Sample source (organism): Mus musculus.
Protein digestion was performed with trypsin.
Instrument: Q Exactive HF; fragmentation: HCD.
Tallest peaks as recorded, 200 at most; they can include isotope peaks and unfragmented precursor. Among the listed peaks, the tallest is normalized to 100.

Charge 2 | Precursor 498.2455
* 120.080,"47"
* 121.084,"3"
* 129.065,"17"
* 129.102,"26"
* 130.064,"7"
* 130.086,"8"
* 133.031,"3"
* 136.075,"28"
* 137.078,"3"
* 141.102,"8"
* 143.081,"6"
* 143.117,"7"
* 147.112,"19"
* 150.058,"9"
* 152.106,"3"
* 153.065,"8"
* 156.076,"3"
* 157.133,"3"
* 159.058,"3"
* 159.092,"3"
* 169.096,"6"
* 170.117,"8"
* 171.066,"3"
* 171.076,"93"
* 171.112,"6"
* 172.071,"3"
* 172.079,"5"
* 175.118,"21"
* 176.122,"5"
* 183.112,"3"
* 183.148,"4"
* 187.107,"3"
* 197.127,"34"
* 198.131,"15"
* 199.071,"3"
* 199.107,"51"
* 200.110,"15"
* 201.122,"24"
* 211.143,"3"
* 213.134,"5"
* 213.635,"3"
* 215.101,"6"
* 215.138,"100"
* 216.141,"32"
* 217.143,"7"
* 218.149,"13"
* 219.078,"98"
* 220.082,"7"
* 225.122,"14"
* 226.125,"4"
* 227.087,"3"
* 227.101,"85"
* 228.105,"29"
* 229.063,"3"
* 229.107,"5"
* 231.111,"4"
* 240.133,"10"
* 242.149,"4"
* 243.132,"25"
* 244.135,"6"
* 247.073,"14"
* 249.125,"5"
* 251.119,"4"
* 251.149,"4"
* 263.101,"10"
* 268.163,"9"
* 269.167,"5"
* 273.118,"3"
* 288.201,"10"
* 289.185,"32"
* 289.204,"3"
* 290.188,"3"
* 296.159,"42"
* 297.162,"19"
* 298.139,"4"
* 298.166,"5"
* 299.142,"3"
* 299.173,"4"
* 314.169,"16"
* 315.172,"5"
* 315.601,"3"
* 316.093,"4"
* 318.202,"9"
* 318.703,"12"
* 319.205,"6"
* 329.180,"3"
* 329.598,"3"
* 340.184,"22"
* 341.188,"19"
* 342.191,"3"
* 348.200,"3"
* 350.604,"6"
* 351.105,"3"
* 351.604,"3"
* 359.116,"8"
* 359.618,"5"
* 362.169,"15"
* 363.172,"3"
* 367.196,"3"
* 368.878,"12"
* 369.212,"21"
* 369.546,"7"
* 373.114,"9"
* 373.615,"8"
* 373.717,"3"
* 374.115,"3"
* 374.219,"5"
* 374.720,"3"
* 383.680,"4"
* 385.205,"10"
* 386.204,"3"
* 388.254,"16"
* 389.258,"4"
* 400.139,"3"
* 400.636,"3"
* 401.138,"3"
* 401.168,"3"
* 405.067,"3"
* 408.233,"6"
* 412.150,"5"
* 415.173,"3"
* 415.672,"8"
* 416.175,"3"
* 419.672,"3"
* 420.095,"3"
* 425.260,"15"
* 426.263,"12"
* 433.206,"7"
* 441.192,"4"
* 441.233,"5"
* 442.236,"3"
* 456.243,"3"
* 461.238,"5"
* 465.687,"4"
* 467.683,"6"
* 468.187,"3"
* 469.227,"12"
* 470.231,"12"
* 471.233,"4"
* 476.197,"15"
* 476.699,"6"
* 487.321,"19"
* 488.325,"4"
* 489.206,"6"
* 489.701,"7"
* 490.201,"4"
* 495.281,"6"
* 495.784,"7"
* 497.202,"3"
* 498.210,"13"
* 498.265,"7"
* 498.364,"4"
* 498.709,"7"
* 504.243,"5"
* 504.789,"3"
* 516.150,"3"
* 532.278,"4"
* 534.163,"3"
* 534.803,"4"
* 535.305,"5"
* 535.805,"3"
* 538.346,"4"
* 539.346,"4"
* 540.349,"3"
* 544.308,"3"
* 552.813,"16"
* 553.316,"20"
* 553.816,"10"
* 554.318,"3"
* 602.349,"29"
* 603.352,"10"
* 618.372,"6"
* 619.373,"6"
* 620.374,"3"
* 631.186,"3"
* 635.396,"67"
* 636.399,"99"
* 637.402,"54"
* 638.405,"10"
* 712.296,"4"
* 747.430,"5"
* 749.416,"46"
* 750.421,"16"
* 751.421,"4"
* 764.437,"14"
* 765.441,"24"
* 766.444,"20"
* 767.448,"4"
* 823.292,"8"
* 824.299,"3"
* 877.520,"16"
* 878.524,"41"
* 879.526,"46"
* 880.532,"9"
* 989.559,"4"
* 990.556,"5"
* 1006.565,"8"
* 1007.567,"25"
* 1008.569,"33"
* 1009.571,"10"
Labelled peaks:
  120.080 imm(F)
  121.084 imm(F) 13C
  129.102 y1-H2O
  130.086 y1-NH3
  147.112 y1
  201.122 y2-NH3
  218.149 y2
  219.078 a2
  220.082 a2 13C
  229.063 b2-H2O
  242.149 int(VAA)
  247.073 b2
  289.185 y3
  290.188 y3 13C
  314.169 int(DVV)
  315.172 int(DVV) 13C
  362.169 int(FDV)
  363.172 int(FDV) 13C
  385.205 int(DVVA)
  388.254 y4
  389.258 y4 13C
  461.238 int(FDVV)
  487.321 y5
  488.325 y5 13C
  602.349 y6
  603.352 y6 13C
  749.416 y7
  750.421 y7 13C
  751.421 y7 13C2
Suggested sequence: DMFDVVAAK (very strong, 99%)
Calculated monoisotopic mass: 994.4794 Da
Intensity explained: 21%
Cleavages seen: 7 of 8
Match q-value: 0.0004
Protein match: Nebulin (Neb, A0A571BF58)
Position in protein: 1137-1145
Measured neutral mass: 994.476 Da
Specificity: one end was not made by the enzyme
Order taken from the database: D1-M2